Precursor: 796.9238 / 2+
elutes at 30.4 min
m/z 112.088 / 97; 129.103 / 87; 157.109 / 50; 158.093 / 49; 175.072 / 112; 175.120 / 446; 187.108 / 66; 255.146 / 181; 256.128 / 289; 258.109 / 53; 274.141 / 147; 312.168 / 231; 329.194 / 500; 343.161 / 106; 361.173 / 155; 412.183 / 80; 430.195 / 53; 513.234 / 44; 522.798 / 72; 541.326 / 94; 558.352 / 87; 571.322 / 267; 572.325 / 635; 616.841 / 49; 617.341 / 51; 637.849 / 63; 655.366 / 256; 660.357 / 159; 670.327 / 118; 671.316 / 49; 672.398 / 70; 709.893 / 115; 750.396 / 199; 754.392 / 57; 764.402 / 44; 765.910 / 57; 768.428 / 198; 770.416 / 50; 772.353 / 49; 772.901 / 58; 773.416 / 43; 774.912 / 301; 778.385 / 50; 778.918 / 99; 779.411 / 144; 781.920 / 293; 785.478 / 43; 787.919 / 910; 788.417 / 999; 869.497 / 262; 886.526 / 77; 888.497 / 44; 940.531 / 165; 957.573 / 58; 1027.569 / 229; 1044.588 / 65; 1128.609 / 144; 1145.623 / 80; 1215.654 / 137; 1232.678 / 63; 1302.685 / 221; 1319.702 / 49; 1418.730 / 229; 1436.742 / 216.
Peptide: SSVSSTSATINGGLRR
Confidence: 99%
Modified residues: none
Molecular formula: C63H113N23O25
Calculated monoisotopic mass: 1591.8278 Da
Intensity explained: 58%
Source protein: Villin-like protein (VILL, O15195)
Residues: 783-798
Protein's organism: Homo sapiens
Explained peaks:
112.088  imm(R-NH3)
157.109  y1-H2O
158.093  y1-NH3
175.072  b2
175.120  y1
187.108  SV internal
256.128  b3-H2O
274.141  b3
343.161  b4-H2O
361.173  b4
430.195  b5-H2O
522.798  y10 2+
541.326  y5-NH3
558.352  y5
616.841  y12 2+
617.341  y12 2+ M+1
655.366  y6-NH3
660.357  y13 2+
672.398  y6
709.893  y14 2+
785.478  y7
787.919  precursor-H2O 2+
788.417  precursor-NH3 2+
869.497  y8-NH3
886.526  y8
940.531  y9-NH3
1027.569  y10-NH3
1044.588  y10
1128.609  y11-NH3
1215.654  y12-NH3
1232.678  y12
1302.685  y13-NH3
1319.702  y13
1418.730  b15

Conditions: Material from Homo sapiens was analysed. Ion dissociation was performed by HCD.